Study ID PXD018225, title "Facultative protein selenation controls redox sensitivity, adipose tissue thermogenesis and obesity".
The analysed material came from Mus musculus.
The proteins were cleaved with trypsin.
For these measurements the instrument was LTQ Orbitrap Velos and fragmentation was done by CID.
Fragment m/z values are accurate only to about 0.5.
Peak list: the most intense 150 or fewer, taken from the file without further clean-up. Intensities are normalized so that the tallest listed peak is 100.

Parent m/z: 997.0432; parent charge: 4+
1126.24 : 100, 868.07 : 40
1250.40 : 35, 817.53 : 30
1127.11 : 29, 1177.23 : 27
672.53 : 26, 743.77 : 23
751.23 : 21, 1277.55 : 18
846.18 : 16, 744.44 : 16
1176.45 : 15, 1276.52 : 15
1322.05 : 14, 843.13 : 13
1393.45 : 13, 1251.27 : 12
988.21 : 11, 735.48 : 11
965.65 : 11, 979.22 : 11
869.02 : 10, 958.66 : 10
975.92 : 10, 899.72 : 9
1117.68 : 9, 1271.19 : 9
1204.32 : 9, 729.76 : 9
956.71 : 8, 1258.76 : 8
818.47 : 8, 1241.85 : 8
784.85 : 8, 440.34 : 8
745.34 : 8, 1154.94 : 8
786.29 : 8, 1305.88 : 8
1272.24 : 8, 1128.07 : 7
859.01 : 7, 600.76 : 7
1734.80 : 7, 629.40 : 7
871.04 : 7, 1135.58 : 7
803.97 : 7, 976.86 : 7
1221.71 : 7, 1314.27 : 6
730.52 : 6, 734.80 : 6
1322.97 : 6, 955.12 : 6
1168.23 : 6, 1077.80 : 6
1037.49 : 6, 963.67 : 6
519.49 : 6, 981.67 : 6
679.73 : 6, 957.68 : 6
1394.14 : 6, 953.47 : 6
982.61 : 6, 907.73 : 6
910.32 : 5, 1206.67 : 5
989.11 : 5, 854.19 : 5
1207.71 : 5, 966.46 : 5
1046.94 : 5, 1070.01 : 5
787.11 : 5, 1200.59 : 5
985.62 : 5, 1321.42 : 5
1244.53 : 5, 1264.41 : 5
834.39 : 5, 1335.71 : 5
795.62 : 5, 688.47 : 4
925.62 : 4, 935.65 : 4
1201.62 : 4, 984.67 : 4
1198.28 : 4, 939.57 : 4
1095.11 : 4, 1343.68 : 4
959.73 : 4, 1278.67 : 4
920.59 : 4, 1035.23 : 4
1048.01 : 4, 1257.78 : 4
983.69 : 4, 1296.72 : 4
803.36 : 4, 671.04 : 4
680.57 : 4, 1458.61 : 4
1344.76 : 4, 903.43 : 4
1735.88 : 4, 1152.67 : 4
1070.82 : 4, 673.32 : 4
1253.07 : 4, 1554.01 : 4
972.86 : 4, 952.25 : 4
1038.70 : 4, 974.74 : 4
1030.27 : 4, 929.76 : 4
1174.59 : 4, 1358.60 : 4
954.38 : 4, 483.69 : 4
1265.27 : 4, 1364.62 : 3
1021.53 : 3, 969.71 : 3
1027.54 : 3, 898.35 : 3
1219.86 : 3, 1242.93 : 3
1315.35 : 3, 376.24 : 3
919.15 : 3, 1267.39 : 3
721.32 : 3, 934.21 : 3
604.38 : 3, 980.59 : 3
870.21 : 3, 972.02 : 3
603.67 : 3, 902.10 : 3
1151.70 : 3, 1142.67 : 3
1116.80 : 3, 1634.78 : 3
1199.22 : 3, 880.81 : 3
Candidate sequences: {"(tmt)-K(tmt)YESAYGTQFTPC(nem)QLLLDHANNSSK(tmt)K(tmt)": "confident"}
Chemical formula: C167[13C]16H286N40[15N]4O52S
Precursor mass error: +5.3 ppm
Explained intensity: 34%
Bond coverage: 11 of 25
Residues whose order the peaks leave open: K1-Y6, T8-Q9, P12-Q14, A20-K25
Fragment matches:
- 376.24: y1
- 672.53: y8²⁺
- 729.76: y9²⁺
- 743.77: b9²⁺
- 751.23: y15³⁺
- 817.53: b10²⁺
- 843.13: y11²⁺
- 868.07: b11²⁺
- 899.72: y12²⁺
- 1117.68: y6-H2O or y15-NH3²⁺
- 1126.24: y15²⁺
- 1176.45: y16²⁺
- 1200.59: b6
- 1201.62: b6 13C
- 1204.32: b25³⁺
- 1206.67: y7
- 1250.40: y17²⁺
- 1257.78: b7
- 1322.05: b18²⁺
- 1343.68: y8
- 1344.76: y8 13C
- 1393.45: y20²⁺